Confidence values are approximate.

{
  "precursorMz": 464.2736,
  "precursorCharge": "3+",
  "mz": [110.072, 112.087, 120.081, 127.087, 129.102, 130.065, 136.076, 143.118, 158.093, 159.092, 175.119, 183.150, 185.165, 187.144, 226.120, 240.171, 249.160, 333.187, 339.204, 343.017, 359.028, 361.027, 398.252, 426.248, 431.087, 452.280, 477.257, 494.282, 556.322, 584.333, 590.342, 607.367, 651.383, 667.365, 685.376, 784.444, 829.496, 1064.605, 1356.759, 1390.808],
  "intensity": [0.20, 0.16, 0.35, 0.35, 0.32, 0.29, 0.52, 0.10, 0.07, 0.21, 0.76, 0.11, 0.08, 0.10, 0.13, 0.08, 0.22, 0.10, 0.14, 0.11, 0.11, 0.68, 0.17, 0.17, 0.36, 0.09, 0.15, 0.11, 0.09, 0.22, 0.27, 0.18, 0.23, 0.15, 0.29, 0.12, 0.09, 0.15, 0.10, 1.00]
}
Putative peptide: [Carbamidomethyl]-RIAWTVLYRR
Posterior probability: 0.70
Observed mass: 1389.799 Da
Ion assignments: y(1) at 175.119, y(3) at 494.282, y(4) at 607.367, y(8) at 1064.605, b(3) at 398.252, b(4) at 584.333, b(5) at 685.376, b(6) at 784.444, y(1)-17 at 158.093, y(3)-17 at 477.257, y(4)-17 at 590.342, b(5)-18 at 667.365, prec at 1390.808, imm(R-17) at 112.087, imm(Y) at 136.076, imm(W) at 159.092

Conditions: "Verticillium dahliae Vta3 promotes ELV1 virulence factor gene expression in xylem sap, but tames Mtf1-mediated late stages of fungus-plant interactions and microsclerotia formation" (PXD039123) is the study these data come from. The sample comes from Verticillium dahliae JR2. Experimental condition: strain: JR2; material: mycelium; medium: potato dextrose medium; time: 5 days growth; extract: GFP-Trap pull-down eluate. Cleavage enzyme: trypsin. The measurements were made on Q Exactive HF. Fragments with a clear isotope pattern were recalculated as singly charged ions.